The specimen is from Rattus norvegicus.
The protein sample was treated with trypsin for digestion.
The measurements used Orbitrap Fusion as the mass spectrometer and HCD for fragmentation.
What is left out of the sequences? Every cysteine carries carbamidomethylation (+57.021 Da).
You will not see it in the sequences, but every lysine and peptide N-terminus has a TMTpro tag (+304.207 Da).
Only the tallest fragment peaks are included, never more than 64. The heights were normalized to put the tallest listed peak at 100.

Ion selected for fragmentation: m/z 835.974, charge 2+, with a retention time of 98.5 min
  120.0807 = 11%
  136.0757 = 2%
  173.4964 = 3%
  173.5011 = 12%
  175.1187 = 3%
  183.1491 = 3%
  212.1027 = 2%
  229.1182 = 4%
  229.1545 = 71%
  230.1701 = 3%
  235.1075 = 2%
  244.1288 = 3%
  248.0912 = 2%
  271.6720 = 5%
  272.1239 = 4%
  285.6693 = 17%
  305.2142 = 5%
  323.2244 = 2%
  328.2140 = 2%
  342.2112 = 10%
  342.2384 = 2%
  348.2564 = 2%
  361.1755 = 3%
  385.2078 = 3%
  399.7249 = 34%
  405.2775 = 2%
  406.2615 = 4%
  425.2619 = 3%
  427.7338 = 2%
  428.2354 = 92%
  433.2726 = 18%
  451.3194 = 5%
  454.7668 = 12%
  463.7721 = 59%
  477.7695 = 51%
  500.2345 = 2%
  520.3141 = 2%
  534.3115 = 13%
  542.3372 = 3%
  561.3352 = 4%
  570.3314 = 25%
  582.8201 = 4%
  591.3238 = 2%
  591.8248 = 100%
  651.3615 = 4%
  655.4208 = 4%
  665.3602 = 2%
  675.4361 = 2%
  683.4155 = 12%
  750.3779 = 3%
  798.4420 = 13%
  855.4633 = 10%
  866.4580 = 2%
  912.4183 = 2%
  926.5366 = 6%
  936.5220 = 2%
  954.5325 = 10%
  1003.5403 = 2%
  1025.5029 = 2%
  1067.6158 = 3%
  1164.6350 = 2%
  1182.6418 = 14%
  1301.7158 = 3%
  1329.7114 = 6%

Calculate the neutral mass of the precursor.
1669.933 Da, the result of (m/z minus 1.00728) times 2.

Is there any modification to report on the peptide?
No, there is none to report.

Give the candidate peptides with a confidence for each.
1. QHLDGVLDFLPL (prob. 0.99)

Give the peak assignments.
229.1545 -> y2 | 342.2384 -> y3 | 433.2726 -> b1 | 570.3314 -> b2 | 683.4155 -> b3 | 798.4420 -> b4 | 855.4633 -> b5 | 954.5325 -> b6 | 477.7695 -> b6²⁺ | 1067.6158 -> b7 | 534.3115 -> b7²⁺ | 1182.6418 -> b8 | 591.8248 -> b8²⁺ | 1329.7114 -> b9 | 665.3602 -> b9²⁺ | 936.5220 -> b6-H2O | 1164.6350 -> b8-H2O | 582.8201 -> b8-H2O²⁺ | 405.2775 -> a1 | 542.3372 -> a2 | 655.4208 -> a3 | 926.5366 -> a6 | 1301.7158 -> a9 | 229.1182 -> internal-LD | 272.1239 -> internal-DGV | 385.2078 -> internal-LDGV | 120.0807 -> imm(F) | 305.2142 -> cleaved tag

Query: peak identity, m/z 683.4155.
The signal at m/z 683.4155 corresponds to b3, namely the first 3 residues (QHL), charge 1+.

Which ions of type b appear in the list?
b1, b2, b3, b4, b5, b6, b7, b8 and b9.

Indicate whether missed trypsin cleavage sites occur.
It has none.

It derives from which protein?
Complement C2 (C2, A0A8J8YKQ8), residues 787 to 798; it is shared, with other genes numbering 1.